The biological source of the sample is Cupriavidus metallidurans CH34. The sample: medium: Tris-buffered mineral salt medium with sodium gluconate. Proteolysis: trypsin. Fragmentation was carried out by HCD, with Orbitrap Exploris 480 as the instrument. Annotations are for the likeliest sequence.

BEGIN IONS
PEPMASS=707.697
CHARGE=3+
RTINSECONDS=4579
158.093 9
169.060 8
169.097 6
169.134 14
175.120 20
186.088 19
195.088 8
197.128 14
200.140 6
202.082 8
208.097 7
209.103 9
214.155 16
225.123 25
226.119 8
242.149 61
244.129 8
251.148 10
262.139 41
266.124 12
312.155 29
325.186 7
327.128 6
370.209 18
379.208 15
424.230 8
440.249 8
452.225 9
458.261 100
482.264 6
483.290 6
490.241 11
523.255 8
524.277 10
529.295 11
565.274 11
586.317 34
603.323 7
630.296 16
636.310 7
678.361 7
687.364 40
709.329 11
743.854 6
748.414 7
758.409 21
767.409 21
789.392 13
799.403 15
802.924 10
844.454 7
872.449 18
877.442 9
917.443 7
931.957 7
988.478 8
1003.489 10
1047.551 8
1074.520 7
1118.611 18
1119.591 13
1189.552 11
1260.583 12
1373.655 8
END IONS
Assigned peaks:
ion	m/z
int. NA-CO	158.093
int. AP	169.097
int. PV-CO	169.134
int. NA	186.088
int. GH	195.088
int. PV	197.128
a2	214.155
b2-NH3	225.123
int. GAP	226.119
b2	242.149
y2-H2O	244.129
int. HL	251.148
y2	262.139
int. AGH	266.124
int. PVD	312.155
int. GAPV	325.186
b3	370.209
int. IAGH	379.208
y4-H2O	440.249
y4	458.261
b4	483.290
b10++	524.277
y5	529.295
y6	586.317
y7	687.364
b7	748.414
y8	758.409
b8-NH3	844.454
y9	872.449
y19-NH3++	931.957
y10	1003.489
b10	1047.551
y11	1074.520
b11	1118.611
y12	1189.552
y13	1260.583
y14	1373.655
Candidate peptides:
  LQQIAGHLADAMNATGAPVDK: confident, 99%
PTMs: none | Monoisotopic mass: 2120.0684 Da | Matched intensity: 71% | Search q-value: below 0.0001 | Protein match: Glycine--tRNA ligase beta subunit (glyS, Q1LR94) | Protein positions: 381-401 | Neutral mass: 2120.069 Da | Order not fixed by the main ion series: L1-Q2, A5-H7, P18-V19, D20-K21